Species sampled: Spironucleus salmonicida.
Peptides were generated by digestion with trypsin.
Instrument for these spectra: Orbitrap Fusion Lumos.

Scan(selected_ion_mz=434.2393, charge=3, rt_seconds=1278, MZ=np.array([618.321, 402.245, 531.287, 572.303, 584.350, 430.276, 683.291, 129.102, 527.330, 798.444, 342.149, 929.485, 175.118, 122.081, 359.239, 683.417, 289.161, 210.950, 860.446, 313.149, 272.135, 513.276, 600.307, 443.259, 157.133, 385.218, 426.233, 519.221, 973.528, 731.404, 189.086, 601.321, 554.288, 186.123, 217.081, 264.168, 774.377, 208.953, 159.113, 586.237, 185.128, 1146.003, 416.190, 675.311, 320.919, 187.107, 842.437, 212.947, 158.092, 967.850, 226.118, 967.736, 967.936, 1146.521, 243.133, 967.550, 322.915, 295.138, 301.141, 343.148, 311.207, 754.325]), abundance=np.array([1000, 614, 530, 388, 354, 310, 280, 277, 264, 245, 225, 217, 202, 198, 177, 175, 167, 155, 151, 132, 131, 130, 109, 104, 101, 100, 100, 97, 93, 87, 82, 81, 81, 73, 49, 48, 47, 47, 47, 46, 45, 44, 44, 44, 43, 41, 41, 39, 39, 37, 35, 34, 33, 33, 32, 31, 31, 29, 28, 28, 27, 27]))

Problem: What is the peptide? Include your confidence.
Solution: VSGKMDVGPALAR
Confidence: 0.99
Alternatives: n/a

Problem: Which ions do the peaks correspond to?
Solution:
y1-NH3: 158.092
a2: 159.113
y1: 175.118
b2: 187.107
b3-H2O: 226.118
b5-H2O++: 243.133
y5++: 264.168
y3: 359.239
y4: 430.276
y5: 527.330
y6: 584.350
y12++: 601.321
y7: 683.417
b8: 774.377
y8: 798.444
y9: 929.485

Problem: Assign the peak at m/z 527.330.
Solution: Ion: y5. m/z: 527.330. Corresponds to the last 5 residues (PALAR), charge 1+.

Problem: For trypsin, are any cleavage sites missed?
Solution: Count: 1. Location: after K4.